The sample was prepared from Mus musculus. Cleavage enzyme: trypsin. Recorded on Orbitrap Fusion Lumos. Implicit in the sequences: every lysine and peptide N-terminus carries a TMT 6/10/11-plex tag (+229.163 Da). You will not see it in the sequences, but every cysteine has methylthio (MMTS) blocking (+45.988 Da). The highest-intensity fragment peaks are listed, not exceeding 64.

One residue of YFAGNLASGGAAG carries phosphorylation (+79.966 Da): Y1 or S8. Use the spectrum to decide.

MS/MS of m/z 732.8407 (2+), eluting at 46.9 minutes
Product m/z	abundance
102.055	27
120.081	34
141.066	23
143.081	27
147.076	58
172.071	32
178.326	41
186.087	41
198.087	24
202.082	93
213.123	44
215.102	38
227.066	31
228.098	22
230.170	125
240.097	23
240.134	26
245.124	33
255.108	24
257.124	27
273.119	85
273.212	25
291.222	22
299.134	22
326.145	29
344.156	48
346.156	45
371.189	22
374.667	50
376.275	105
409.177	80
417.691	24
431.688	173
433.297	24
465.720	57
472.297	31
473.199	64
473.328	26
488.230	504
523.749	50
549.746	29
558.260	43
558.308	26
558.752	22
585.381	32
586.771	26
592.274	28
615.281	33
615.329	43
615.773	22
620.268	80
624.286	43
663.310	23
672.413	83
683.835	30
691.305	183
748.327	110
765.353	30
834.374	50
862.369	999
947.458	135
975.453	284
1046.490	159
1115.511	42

A fit to b3+ at 691.305, b5+ at 862.369 and b6+ at 975.453 is obtained with Y1 and not with S8. The modification is on Y1: Y(+79.97)FAGNLASGGAAG.

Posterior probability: 99%
Assigned peaks: 120.08 is imm. F | 143.08 is internal-AA | 147.08 is y2+ | 172.07 is internal-GN | 186.09 is internal-GGA | 202.08 is internal-SGG | 230.17 is intact tag | 257.12 is y4-H2O+ | 273.12 is internal-ASGG | 473.20 is b1+ | 592.27 is a2+ | 620.27 is b2+ | 663.31 is a3+ | 691.31 is b3+ | 748.33 is b4+ | 834.37 is a5+ | 862.37 is b5+ | 947.46 is a6+ | 975.45 is b6+ | 1046.49 is b7+ | 1115.51 is b8-H2O+